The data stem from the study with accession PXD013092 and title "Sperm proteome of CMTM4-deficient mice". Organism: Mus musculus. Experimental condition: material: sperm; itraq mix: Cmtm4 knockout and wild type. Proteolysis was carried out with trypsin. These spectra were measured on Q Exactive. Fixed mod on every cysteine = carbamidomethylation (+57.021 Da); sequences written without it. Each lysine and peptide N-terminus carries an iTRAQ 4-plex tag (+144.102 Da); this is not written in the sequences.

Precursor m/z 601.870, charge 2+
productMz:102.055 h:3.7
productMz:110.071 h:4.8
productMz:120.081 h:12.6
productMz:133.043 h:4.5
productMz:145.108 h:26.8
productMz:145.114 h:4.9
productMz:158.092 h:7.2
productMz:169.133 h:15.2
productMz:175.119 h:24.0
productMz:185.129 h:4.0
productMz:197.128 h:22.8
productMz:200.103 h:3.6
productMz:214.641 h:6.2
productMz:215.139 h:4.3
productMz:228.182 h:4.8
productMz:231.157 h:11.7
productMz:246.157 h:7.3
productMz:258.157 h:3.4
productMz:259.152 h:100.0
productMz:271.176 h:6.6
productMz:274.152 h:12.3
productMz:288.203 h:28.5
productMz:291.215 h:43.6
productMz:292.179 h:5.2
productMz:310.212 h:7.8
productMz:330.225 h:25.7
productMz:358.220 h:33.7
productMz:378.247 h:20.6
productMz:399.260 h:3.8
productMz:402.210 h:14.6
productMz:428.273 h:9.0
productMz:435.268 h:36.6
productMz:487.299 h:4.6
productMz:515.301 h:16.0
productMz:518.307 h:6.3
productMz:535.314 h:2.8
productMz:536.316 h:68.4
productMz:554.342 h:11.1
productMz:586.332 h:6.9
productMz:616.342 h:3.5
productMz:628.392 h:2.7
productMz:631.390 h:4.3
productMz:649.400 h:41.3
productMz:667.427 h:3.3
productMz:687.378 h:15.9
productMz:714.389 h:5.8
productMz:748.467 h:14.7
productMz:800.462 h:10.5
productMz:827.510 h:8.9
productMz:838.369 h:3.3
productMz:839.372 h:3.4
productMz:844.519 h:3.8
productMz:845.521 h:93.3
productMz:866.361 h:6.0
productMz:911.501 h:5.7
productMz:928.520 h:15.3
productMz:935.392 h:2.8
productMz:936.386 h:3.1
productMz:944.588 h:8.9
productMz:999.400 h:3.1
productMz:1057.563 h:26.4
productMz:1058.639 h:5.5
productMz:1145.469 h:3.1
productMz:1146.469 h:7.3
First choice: NVPVITGSK
Chance of being right: 99%
Intensity explained: 65%
Bond coverage: 8 of 8
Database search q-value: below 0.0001
Source protein: Prohibitin 1 (Phb1, P67778)
Organism: Mus musculus
Residues whose order the peaks leave open: none
Peak labels:
productMz:102.055 h:3.7 label:?
productMz:110.071 h:4.8 label:?
productMz:120.081 h:12.6 label:?
productMz:133.043 h:4.5 label:?
productMz:145.108 h:26.8 label:tag ion
productMz:145.114 h:4.9 label:?
productMz:158.092 h:7.2 label:?
productMz:169.133 h:15.2 label:VP-CO internal
productMz:175.119 h:24.0 label:?
productMz:185.129 h:4.0 label:?
productMz:197.128 h:22.8 label:VP internal
productMz:200.103 h:3.6 label:?
productMz:214.641 h:6.2 label:?
productMz:215.139 h:4.3 label:IT internal
productMz:228.182 h:4.8 label:?
productMz:231.157 h:11.7 label:a(1)
productMz:246.157 h:7.3 label:?
productMz:258.157 h:3.4 label:?
productMz:259.152 h:100.0 label:b(1)
productMz:271.176 h:6.6 label:?
productMz:274.152 h:12.3 label:?
productMz:288.203 h:28.5 label:?
productMz:291.215 h:43.6 label:y(1)
productMz:292.179 h:5.2 label:?
productMz:310.212 h:7.8 label:PVI internal
productMz:330.225 h:25.7 label:a(2)
productMz:358.220 h:33.7 label:b(2)
productMz:378.247 h:20.6 label:y(2)
productMz:399.260 h:3.8 label:?
productMz:402.210 h:14.6 label:?
productMz:428.273 h:9.0 label:?
productMz:435.268 h:36.6 label:y(3)
productMz:487.299 h:4.6 label:?
productMz:515.301 h:16.0 label:?
productMz:518.307 h:6.3 label:y(4)-H2O
productMz:535.314 h:2.8 label:?
productMz:536.316 h:68.4 label:y(4)
productMz:554.342 h:11.1 label:b(4)
productMz:586.332 h:6.9 label:?
productMz:616.342 h:3.5 label:?
productMz:628.392 h:2.7 label:?
productMz:631.390 h:4.3 label:y(5)-H2O
productMz:649.400 h:41.3 label:y(5)
productMz:667.427 h:3.3 label:b(5)
productMz:687.378 h:15.9 label:?
productMz:714.389 h:5.8 label:?
productMz:748.467 h:14.7 label:y(6)
productMz:800.462 h:10.5 label:?
productMz:827.510 h:8.9 label:y(7)-H2O
productMz:838.369 h:3.3 label:?
productMz:839.372 h:3.4 label:?
productMz:844.519 h:3.8 label:?
productMz:845.521 h:93.3 label:y(7)
productMz:866.361 h:6.0 label:?
productMz:911.501 h:5.7 label:?
productMz:928.520 h:15.3 label:?
productMz:935.392 h:2.8 label:?
productMz:936.386 h:3.1 label:?
productMz:944.588 h:8.9 label:y(8)
productMz:999.400 h:3.1 label:?
productMz:1057.563 h:26.4 label:?
productMz:1058.639 h:5.5 label:?
productMz:1145.469 h:3.1 label:?
productMz:1146.469 h:7.3 label:?